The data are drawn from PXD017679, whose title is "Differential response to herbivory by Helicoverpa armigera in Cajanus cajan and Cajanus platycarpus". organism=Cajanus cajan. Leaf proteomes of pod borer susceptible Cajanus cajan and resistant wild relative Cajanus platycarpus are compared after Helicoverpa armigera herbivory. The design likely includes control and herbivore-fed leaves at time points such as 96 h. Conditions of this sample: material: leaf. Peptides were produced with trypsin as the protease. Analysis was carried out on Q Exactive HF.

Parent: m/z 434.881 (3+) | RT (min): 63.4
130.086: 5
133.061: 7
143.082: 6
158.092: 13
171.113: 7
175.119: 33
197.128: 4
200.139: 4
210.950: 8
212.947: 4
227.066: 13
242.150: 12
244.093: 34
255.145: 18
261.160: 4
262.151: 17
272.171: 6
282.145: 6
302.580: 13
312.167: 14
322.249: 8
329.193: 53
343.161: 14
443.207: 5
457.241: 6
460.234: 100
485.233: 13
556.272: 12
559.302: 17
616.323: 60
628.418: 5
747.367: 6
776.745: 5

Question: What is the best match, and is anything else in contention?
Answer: DQVAAAMGVMGPR
Confidence: 0.99

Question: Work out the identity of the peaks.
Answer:
175.119: y1
272.171: y2
329.193: y3
460.234: y4
559.302: y5
616.323: y6
747.367: y7
244.093: b2
343.161: b3
485.233: b5
556.272: b6
158.092: y1-NH3
255.145: y2-NH3
312.167: y3-NH3
443.207: y4-NH3
227.066: b2-NH3
457.241: a5
143.082: internal AA
171.113: internal VA
242.150: internal VAA

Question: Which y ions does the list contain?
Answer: y1, y2, y3, y4, y5, y6 and y7.

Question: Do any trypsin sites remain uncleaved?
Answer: Zero.

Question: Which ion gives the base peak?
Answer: Ion y4 is the peak at m/z 460.234: the last 4 residues (MGPR), charge 1+.

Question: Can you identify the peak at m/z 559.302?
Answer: Ion: y5. m/z: 559.302. Corresponds to the last 5 residues (VMGPR), charge 1+.